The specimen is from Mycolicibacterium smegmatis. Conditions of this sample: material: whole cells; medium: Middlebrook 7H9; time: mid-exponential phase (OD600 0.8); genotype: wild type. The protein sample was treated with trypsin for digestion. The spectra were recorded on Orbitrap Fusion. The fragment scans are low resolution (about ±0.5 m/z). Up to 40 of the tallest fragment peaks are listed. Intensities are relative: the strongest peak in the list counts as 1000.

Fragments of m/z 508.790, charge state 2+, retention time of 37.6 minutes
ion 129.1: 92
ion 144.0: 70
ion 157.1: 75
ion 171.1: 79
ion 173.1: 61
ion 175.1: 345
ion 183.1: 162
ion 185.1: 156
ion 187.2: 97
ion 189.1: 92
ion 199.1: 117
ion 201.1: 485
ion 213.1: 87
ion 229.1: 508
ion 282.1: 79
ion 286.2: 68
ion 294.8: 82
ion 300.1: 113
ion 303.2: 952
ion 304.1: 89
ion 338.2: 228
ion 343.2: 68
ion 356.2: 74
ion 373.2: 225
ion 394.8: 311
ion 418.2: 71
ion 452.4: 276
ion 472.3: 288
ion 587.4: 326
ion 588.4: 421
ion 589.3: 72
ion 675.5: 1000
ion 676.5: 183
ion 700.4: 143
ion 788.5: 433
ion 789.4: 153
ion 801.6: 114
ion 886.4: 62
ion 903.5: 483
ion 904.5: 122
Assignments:
  175.1 y1
  303.2 y2
  418.2 y3
  588.4 y5
  294.8 y5^2
  675.5 y6
  338.2 y6^2
  788.5 y7
  394.8 y7^2
  903.5 y8
  452.4 y8^2
  229.1 b2
  157.1 y1-18
  286.2 y2-17
  886.4 y8-17
  201.1 a2
  589.3 y5+i
  676.5 y6+i
  789.4 y7+i
  904.5 y8+i
Matches:
1) IDLSGLDKR	secure
Molecular formula: C43H77N13O15 | Matched intensity: 71% | Bond coverage: 7 of 8 | Protein match: Glycerate kinase (MSMEG_2528, A0QVC7) | Protein positions: 174-182 | Organism: Mycolicibacterium smegmatis | Stretches of unproven order: G5-L6